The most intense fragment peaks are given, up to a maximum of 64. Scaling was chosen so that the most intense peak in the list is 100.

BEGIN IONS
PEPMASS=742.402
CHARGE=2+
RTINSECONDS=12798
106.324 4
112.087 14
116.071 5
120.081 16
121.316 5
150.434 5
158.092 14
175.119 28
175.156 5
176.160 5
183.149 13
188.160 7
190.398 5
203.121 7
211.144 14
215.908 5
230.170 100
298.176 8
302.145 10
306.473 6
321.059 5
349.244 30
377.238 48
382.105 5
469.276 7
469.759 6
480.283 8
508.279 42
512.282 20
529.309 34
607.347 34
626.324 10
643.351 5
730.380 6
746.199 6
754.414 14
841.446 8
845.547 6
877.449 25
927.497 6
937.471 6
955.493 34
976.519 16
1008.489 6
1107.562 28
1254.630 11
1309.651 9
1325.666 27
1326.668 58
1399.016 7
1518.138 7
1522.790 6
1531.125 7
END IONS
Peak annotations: y_1 175.12; y_5 529.31; y_6 643.35; y_7 730.38; y_8 877.45; y_9 976.52; y_10 1107.56; b_1 377.24; b_2 508.28; b_3 607.35; b_4 754.41; b_5 841.45; b_6 955.49; y_1-NH3 158.09; y_3-NH3 302.15; y_5-NH3 512.28; y_6-NH3 626.32; b_6-H2O 937.47; a_1 349.24; a_2 480.28; a_6 927.50; int PL-CO 183.15; int PL 211.14; int PLS 298.18; Imm-R-NH3 112.09; Imm-F 120.08; tag ion 230.17
Peptide call: (+229.16)-FMVFSNPLSGR 99%
Modified residues: a TMT 6/10/11-plex tag on the N-terminus
Molecular formula: C65[13C]4H107N16[15N]O17S
Bond coverage: 7 of 10
Organism: Oryctolagus cuniculus
Precursor neutral mass: 1482.789 Da
Stretches of unproven order: P7-G10

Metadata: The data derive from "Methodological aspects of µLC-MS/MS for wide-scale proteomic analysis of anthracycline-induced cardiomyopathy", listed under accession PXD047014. The sample was sourced from Oryctolagus cuniculus. Sample details: strain: New Zealand White; material: left ventricular myocardium; tmt channels: daunorubicin-treated and saline control, 3 animals each. enzyme=trypsin. Instrument: Q Exactive (fragmentation by HCD).